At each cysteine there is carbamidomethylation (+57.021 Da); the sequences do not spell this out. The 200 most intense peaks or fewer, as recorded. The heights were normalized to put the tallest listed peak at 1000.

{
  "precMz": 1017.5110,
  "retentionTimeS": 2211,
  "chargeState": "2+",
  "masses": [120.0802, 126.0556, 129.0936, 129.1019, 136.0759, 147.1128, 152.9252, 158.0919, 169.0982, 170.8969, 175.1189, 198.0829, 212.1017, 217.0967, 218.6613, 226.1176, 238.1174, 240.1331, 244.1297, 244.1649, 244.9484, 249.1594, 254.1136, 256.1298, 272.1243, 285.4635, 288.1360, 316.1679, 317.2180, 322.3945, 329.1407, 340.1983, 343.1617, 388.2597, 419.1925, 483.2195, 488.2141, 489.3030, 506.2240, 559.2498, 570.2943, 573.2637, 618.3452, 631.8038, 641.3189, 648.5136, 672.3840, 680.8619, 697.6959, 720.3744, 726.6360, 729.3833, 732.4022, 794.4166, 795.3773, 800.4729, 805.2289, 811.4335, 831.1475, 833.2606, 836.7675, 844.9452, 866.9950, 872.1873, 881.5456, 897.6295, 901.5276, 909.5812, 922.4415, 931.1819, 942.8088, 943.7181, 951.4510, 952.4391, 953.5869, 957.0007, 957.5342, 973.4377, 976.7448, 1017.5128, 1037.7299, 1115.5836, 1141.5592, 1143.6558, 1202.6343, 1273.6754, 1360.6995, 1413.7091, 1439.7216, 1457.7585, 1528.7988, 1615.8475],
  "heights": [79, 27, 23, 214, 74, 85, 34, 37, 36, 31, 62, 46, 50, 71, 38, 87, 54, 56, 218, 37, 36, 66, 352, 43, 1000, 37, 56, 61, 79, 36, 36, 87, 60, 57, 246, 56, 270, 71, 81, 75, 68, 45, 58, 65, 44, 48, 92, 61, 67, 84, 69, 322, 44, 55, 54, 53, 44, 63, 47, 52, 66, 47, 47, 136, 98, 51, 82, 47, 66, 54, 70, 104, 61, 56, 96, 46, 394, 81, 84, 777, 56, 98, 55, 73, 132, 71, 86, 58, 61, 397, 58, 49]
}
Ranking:
- (fo)-GSVFSAPSASGTPNKETAGLK: about even
- GS(fo)VFSAPSASGTPNKETAGLK: less likely
Too few site-determining ions to place the modification firmly.
Peak labels, assuming the first:
120.08  imm. F
129.10  y1-H2O
147.11  y1
169.10  int. AP
212.10  int. PN
238.12  int. SAP-H2O
244.13  a3
254.11  b3-H2O
256.13  int. SAP
272.12  b3
317.22  y3
340.20  int. PNK
343.16  int. SAPS
388.26  y4
419.19  b4
488.21  b5-H2O
489.30  y5
506.22  b5
559.25  b6-H2O
618.35  y6
680.86  y14^2
720.37  y15-H2O^2
729.38  y15^2
957.53  y9
1017.51  prec^2
1202.63  y12
1273.68  y13
1360.70  y14
1457.76  y15
1528.80  y16

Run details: Sampled organism(s): Mus musculus. Experimental condition: material: keratinocytes; genotype: Cre-inducible TurboID-MAP3K1 transgenic. Digestion enzyme: trypsin. Acquired on Orbitrap Eclipse with HCD.